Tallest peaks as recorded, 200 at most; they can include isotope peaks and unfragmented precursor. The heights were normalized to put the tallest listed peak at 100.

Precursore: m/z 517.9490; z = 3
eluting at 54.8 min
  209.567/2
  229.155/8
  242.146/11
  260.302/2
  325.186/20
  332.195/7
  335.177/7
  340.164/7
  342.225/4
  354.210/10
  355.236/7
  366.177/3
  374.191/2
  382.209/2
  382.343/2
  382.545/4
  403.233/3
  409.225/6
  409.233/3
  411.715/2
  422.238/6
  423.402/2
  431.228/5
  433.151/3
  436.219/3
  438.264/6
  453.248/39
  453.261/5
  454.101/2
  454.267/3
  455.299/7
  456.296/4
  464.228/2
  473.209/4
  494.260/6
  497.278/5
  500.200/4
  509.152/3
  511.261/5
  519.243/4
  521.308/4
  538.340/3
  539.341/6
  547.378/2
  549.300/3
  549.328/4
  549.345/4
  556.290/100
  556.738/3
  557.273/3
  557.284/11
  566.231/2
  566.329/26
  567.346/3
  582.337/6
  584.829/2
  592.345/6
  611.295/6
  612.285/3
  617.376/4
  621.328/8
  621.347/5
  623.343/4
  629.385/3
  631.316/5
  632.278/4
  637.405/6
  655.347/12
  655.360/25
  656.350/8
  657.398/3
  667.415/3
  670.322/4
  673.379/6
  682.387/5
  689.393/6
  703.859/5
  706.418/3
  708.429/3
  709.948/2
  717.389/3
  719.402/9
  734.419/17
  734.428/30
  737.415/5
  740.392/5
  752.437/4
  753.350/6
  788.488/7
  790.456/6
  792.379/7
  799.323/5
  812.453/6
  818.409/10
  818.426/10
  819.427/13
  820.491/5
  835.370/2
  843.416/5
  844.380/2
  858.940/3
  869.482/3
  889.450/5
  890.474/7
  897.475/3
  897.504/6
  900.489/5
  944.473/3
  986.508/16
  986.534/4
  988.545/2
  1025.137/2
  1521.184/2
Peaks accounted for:
409.23,y3 +AYR
556.29,y4 +F
655.36,y5 +V
818.43,y6 +Y
889.45,y7 +A
986.51,y8 +P
325.19,b3 +PNI
453.25,b4 +Q
566.33,b5 +L
734.42,b7 +PA
897.48,b8 +Y
436.22,b4-NH3
549.30,b5-NH3
717.39,b7-NH3
869.48,a8
355.24,internal IQL
431.23,internal PAYV
Best candidate: PNIQLPAYVFAYR (firm, 99%)
Mods: none
Theoretical neutral mass: 1550.8245 Da
Mass error: +0.4 ppm
Bonds covered: 8 of 12
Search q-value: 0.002
Neutral mass: 1550.825 Da
Specificity: one end was not made by the enzyme

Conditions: Sample: Chryseobacterium nematophagum. Sample conditions: material: culture supernatant (secreted proteins); time: overnight culture; extract: TCA precipitation. The peptides come from proteins digested with trypsin. Data acquired on timsTOF HT.